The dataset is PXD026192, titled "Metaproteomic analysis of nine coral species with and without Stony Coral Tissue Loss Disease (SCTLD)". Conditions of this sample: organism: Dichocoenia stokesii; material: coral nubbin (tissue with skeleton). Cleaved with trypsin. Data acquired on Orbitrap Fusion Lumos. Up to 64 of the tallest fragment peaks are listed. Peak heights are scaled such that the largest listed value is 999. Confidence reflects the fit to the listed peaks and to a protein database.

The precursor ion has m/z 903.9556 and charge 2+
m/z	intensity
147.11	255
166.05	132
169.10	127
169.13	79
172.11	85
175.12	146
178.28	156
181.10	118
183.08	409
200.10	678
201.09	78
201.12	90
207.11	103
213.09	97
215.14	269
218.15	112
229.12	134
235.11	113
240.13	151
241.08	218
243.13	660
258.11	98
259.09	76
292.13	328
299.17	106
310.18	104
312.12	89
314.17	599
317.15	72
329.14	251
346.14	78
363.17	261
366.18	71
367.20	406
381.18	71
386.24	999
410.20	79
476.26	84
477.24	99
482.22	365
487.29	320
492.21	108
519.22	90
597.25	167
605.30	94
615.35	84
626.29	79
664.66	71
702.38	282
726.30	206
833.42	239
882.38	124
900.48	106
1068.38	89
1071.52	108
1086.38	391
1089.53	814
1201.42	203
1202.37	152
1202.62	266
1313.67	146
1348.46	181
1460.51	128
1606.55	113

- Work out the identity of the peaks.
  147.11 is y1 +K | 218.15 is y2 +A | 386.24 is y4 +PA | 487.29 is y5 +T | 615.35 is y6 +Q | 702.38 is y7 +S | 833.42 is y8 +M | 1089.53 is y11 +GQA | 1202.62 is y12 +L | 243.13 is b2 +IE | 314.17 is b3 +A | 477.24 is b4 +Y | 605.30 is b5 +Q | 201.12 is y2-NH3 | 1071.52 is y11-H2O | 215.14 is a2 | 169.10 is int(PA) | 172.11 is int(QA-CO) | 183.08 is int(EA-H2O) | 200.10 is int(QA) | 201.09 is int(EA) | 207.11 is int(AY-CO) | 235.11 is int(AY) | 240.13 is int(PAA) | 292.13 is int(YQ) | 299.17 is int(QLG) | 317.15 is int(SQT) | 363.17 is int(AYQ) | 492.21 is int(EAYQ)

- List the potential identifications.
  {"IEAYQLGQAMSQTPAAK": "confident, 99%"}

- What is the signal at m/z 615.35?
  You are looking at y6 at m/z 615.35, which corresponds to the last 6 residues (QTPAAK), charge 1+.

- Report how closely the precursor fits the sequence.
  The computed m/z is 903.9564; the error is therefore -0.9 ppm.

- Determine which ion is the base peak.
  That peak, m/z 386.24, is y4: the last 4 residues (PAAK), charge 1+.